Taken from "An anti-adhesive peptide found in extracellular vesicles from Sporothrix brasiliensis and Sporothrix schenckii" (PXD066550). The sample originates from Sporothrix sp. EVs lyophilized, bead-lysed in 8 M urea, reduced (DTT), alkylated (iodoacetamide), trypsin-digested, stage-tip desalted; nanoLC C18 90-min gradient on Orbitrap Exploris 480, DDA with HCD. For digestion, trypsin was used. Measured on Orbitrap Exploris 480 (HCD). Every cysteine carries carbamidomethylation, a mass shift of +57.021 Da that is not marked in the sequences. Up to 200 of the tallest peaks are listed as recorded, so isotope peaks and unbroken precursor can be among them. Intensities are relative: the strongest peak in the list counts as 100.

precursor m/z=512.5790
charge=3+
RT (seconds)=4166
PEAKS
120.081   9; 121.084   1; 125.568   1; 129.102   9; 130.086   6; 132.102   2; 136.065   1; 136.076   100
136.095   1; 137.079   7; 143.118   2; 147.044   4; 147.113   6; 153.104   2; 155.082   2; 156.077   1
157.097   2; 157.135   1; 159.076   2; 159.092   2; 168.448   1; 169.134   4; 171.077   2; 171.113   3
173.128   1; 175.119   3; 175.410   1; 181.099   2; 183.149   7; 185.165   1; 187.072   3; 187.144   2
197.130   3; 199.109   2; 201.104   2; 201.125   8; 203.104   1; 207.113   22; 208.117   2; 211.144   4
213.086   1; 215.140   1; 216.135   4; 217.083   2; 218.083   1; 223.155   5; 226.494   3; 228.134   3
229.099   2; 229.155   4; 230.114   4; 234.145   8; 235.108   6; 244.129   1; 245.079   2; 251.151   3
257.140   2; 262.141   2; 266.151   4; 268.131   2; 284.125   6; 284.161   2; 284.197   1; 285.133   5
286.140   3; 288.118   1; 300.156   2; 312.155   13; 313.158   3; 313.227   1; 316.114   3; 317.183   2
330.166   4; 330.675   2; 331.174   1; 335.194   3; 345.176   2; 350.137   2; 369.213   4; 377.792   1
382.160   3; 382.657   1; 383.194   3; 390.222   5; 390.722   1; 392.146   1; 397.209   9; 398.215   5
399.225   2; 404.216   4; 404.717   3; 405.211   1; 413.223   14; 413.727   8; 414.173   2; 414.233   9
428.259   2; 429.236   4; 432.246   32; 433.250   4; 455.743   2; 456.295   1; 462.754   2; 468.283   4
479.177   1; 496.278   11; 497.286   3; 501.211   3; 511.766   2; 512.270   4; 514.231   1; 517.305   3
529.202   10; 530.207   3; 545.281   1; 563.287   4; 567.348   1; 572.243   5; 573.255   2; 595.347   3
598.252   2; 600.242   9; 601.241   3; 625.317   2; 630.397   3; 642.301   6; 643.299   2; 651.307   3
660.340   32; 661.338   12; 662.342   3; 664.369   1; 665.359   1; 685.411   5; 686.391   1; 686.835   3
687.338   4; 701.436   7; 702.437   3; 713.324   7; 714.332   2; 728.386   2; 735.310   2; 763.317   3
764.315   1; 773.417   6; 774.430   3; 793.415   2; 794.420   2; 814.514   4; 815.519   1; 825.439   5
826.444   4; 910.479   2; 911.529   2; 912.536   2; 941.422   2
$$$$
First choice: YADEFHIPMPTSK [very strong]
Modified residues: none
Elemental formula: C70H102N16O21S
Theoretical neutral mass: 1534.7126 Da
Error: +1.7 ppm
Bonds covered: 12 of 12
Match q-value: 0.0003
Protein: HMG box domain-containing protein (SEUCBS140593_004872, A0ABP0BRX7)
Residues: 202-214
Neutral mass: 1534.715 Da
Ion assignments:
ion	m/z
Imm-F	120.081
Imm-F isotope	121.084
y1-H2O	129.102
y1-NH3	130.086
Imm-Y	136.076
Imm-Y isotope	137.079
y1	147.113
internal AD-CO	159.076
y3-H2O^2	159.092
internal PT-CO	171.113
internal PT-H2O	181.099
internal IP-CO	183.149
internal AD	187.072
internal PT	199.109
internal PM-CO	201.104
a2	207.113
a2 isotope	208.117
internal IP	211.144
y2-H2O	216.135
internal DE-CO	217.083
internal HI-CO	223.155
internal PM	229.099
y2	234.145
b2	235.108
internal DE	245.079
internal HI	251.151
internal FH-CO	257.140
internal PTS-H2O	268.131
internal FH	285.133
internal PTS	286.140
internal ADE	316.114
y3-H2O	317.183
y6^2	330.675
y3	335.194
b3	350.137
b6^2	382.160
internal DEF	392.146
y4-H2O	414.233
y4	432.246
y4 isotope	433.250
y8^2	455.743
b4	479.177
internal PMPTS	514.231
internal DEFH	529.202
internal DEFH isotope	530.207
y5-H2O	545.281
y5	563.287
y11-H2O^2	642.301
y11^2	651.307
y6	660.340
y6 isotope	661.338
y6 2nd isotope	662.342
y12^2	686.835
y12^2 isotope	687.338
a6	735.310
b6	763.317
b6 isotope	764.315
y7	773.417
y8	910.479